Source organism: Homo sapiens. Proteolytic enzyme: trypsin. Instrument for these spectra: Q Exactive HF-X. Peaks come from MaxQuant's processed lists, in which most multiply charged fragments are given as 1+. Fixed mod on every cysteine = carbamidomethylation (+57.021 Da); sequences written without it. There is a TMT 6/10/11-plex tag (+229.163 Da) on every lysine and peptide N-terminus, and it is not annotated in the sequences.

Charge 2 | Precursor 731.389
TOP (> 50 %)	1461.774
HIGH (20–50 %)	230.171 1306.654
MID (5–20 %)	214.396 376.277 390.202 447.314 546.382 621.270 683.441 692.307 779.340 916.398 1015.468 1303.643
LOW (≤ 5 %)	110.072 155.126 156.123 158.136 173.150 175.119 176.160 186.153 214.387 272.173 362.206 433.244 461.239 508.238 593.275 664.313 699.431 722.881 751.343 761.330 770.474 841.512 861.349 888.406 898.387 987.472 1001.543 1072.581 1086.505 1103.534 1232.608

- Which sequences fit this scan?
  CACASHVAK
ID confidence: 99%

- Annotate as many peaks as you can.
  1461.774 [parent] | 230.171 [intact tag] | 447.314 [y2] | 916.398 [b6] | 376.277 [y1] | 390.202 [b1] | 546.382 [y3] | 779.340 [b5] | 1015.468 [b7] | 683.441 [y4] | 692.307 [b4] | 621.270 [b3] | 888.406 [a6] | 110.072 [imm H] | 1072.581 [y8] | 461.239 [b2] | 1086.505 [b8] | 362.206 [a1] | 770.474 [y5] | 433.244 [a2] | 664.313 [a4] | 593.275 [a3] | 1001.543 [y7] | 898.387 [b6-H2O] | 987.472 [a7] | 751.343 [a5] | 841.512 [y6] | 761.330 [b5-H2O] | 508.238 [b7++] | 722.881 [parent-NH3++]

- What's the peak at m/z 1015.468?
  m/z 1015.468 is identified as b7, representing the first 7 residues (CACASHV), charge 1+.